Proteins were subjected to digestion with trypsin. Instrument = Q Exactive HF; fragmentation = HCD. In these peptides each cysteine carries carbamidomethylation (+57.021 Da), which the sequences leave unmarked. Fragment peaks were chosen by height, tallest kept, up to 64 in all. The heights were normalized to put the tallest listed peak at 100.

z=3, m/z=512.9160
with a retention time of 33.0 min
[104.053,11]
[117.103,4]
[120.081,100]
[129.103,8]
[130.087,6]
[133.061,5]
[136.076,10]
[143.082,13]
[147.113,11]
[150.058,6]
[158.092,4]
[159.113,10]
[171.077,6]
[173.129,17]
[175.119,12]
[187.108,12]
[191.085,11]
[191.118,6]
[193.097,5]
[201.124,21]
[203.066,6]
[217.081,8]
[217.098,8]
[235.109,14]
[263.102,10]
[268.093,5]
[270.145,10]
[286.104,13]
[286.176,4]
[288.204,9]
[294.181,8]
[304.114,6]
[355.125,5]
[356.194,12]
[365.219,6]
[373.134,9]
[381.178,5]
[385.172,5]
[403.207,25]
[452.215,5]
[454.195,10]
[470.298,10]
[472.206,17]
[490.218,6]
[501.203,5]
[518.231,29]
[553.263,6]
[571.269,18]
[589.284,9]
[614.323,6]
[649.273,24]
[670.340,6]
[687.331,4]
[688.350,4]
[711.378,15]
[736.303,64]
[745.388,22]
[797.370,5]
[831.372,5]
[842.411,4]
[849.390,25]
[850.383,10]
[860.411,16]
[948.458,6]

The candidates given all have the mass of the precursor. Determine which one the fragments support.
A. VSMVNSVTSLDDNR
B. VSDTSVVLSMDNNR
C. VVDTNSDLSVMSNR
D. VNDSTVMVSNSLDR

Candidate B. b and y ions matched: 2 for A, 11 for B, 1 for C and 1 for D.

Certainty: 0.99
Ion assignments: {"175.119": "y1", "403.207": "y3", "518.231": "y4", "649.273": "y5", "736.303": "y6", "849.390": "y7", "948.458": "y8", "187.108": "b2", "490.218": "b5", "589.284": "b6", "688.350": "b7", "158.092": "y1-17", "501.203": "y4-17", "831.372": "y7-18", "385.172": "b4-18", "472.206": "b5-18", "571.269": "b6-18", "670.340": "b7-18", "159.113": "a2", "286.104": "internal-SDT-18", "286.176": "internal-SVV", "304.114": "internal-SDT", "104.053": "imm(M)"}